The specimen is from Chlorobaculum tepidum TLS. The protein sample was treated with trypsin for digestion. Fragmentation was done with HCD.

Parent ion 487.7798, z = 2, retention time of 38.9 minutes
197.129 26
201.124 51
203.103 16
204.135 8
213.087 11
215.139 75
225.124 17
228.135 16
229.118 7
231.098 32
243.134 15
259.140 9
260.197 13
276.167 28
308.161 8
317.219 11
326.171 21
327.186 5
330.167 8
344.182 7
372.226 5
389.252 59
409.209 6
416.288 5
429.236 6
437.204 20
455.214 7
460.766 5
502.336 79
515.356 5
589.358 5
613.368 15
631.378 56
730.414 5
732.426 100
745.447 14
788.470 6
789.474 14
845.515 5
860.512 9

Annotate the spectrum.
276.167 y_2 +TR
389.252 y_3 +L
502.336 y_4 +L
631.378 y_5 +E
732.426 y_6 +T
845.515 y_7 +L
243.134 b_2 +EL
344.182 b_3 +T
259.140 y_2-NH3
372.226 y_3-NH3
613.368 y_5-H2O
225.124 b_2-H2O
326.171 b_3-H2O
455.214 b_4-H2O
215.139 a_2
203.103 internal TE-CO
213.087 internal TE-H2O
231.098 internal TE

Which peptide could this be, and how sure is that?
ELTELLTR
Probability correct: 0.99
Likely also present: DITEVVIGK (2+, m/z 487.28): y_2 204.135, b_2 229.118, y_3 317.219, b_3 330.167, y_4 416.288, y_5 515.356, y_7 745.447